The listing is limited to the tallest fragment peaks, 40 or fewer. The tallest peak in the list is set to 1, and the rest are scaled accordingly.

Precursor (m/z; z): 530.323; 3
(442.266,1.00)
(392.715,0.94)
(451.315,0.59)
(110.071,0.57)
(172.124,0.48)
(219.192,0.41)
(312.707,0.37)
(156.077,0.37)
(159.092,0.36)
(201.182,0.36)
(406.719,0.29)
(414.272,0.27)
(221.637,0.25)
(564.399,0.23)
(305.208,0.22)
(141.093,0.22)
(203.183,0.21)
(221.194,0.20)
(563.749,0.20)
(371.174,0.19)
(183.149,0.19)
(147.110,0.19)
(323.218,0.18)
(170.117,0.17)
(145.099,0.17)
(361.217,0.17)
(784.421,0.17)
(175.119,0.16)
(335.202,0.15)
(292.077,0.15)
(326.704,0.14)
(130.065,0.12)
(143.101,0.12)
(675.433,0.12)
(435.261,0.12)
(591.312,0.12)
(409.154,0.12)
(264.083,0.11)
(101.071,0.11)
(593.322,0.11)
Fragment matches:
- imm Q, 101.071
- imm H, 110.071
- b1^2+, 221.637
- tag ion, 305.208
- b3^2+, 335.202
- b4^2+, 392.715
- a1, 414.272
- b1, 442.266
- y1, 451.315
- y2, 564.399
- y3-NH3, 675.433
- b4, 784.421
Suggested sequence: (+304.21)-HLNDIQLK(+304.21) [0.99]
Mods: an iTRAQ 8-plex tag on the N-terminus and an iTRAQ 8-plex tag on K8 | Formula: C57[13C]14H121N19[15N]2O19 | Bond coverage: 5 of 7 | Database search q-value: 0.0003 | Protein match: Nucleosome assembly protein 1-like 4 (C7M84_011268, A0A423T1L6) | Order not shown by the fragments: L2-N3, I5-Q6

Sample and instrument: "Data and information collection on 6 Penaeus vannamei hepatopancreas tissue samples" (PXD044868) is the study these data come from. Sample source (organism): Penaeus vannamei. Hepatopancreas protein extraction, iTRAQ labelling of pooled subgroups (3 per group), LC-MS/MS on a Q Exactive HF. The sample: material: hepatopancreas; treatment: white spot syndrome virus infection; time: 12 h post infection. The proteins were cleaved with trypsin. Note that the instrument was Q Exactive HF.